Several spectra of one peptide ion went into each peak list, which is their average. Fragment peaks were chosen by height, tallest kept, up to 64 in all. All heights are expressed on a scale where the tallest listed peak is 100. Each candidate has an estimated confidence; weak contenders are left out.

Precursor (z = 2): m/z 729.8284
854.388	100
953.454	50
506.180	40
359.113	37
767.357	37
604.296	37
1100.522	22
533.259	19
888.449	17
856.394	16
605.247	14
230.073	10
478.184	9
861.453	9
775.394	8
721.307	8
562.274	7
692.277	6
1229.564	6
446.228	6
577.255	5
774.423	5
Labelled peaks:
446.228: y4
533.259: y5
604.296: y6
767.357: y7
854.388: y8
953.454: y9
1100.522: y10
1229.564: y11
230.073: b2
359.113: b3
506.180: b4
605.247: b5
692.277: b6
478.184: a4
577.255: a5
721.307: prec-NH3²⁺
Match: NDEFVSYASAEAR (prob. 0.99)
PTMs: none
Calculated monoisotopic mass: 1457.6423 Da
Intensity explained: 87%
Backbone bonds with an ion: 8 of 12
Residues whose order the peaks leave open: N1-D2, A10-R13

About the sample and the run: The sample derives from Zea mays. Fragmentation by CID.